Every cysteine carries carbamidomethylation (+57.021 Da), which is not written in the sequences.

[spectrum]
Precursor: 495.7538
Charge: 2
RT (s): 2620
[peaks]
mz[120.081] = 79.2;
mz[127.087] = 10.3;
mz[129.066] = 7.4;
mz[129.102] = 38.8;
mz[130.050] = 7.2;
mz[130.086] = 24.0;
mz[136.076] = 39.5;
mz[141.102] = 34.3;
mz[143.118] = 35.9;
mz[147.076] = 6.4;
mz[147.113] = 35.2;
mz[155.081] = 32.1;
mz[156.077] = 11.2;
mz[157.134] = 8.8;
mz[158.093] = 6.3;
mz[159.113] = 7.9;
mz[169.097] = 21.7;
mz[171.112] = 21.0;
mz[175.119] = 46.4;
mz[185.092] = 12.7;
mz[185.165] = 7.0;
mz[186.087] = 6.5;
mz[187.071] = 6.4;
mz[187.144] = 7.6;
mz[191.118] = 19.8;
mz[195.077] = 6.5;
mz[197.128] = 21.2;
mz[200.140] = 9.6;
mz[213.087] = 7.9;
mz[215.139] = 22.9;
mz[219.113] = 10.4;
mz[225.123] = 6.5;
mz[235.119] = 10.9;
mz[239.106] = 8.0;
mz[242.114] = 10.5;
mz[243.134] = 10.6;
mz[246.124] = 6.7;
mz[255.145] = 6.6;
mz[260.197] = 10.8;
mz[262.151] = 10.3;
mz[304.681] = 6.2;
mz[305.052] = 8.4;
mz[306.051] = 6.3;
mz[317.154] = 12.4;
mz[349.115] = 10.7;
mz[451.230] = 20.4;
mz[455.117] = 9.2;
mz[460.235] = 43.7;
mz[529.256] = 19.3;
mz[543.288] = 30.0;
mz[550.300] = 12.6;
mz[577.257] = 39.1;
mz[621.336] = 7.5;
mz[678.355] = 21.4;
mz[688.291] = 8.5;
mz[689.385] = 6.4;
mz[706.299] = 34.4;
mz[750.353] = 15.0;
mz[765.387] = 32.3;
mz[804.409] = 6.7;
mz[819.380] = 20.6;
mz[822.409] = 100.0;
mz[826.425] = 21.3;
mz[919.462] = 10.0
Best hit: APGSGAVFER, 0.99
Elemental formula: C43H67N13O14
Monoisotopic mass: 989.4930 Da
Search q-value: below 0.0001
Protein match: Centrosomal protein of 85 kDa (CEP85, Q6P2H3)
Organism: Homo sapiens
Order not fixed by the main ion series: F8-E9
Explained peaks:
120.08 immonium F
141.10 a2
158.09 y1-NH3
169.10 b2
175.12 y1
242.11 internal-PGS
451.23 y3
460.24 y9++
550.30 y4
621.34 y5
678.36 y6
765.39 y7
822.41 y8
919.46 y9

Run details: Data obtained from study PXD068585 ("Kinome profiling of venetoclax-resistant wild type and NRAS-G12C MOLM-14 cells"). The sample material stems from Homo sapiens. The study asks how acute myeloid leukemia cells become resistant to venetoclax and gilteritinib, with RAS pathway stimulation as the suspected cause. Kinome profiling by multiplexed kinase inhibitor bead enrichment compared MOLM-14 cells with wild type or G12C-mutant NRAS, either treatment-naive or venetoclax resistant. The sample: strain: MOLM-14; material: cells; genotype: NRAS G12C; extract: multiplexed kinase inhibitor bead enrichment. The proteins were cleaved with trypsin. The measurements used Q Exactive HF as the mass spectrometer and HCD for fragmentation.